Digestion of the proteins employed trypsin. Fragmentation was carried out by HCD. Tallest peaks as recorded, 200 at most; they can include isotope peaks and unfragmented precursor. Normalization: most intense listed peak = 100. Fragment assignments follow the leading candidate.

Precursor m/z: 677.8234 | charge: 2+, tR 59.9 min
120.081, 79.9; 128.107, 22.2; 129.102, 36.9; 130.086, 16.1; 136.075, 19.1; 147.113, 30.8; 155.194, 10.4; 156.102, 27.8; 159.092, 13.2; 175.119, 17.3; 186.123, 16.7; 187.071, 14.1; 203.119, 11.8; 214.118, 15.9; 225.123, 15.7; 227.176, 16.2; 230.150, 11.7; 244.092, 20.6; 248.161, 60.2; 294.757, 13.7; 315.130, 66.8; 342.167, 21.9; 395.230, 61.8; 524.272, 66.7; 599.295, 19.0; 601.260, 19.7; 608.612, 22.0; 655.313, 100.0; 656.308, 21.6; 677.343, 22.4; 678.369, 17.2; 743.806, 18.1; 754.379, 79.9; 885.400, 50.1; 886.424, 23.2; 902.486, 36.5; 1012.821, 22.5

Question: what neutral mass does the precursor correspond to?
Neutral mass = 2 × (m/z − 1.00728) = 1353.632 Da.

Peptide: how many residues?
11 residues in total.

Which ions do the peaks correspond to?
y1+ at 147.113; y2+ at 248.161; y3+ at 395.230; y4+ at 524.272; y5+ at 655.313; y6+ at 754.379; b1+ at 156.102; b3+ at 342.167; b5+ at 601.260; y1-H2O+ at 129.102; y1-NH3+ at 130.086; y2-H2O+ at 230.150; a1+ at 128.107; internal AD at 187.071; internal DQ at 244.092; internal ADQ at 315.130; F immonium at 120.081

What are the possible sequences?
[Acetyl]-LADQMVMEFTK
ID confidence: 99%

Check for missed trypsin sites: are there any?
No.

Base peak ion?
The annotation at m/z 655.313 is y5+, which stands for the last 5 residues (MEFTK), charge 1+.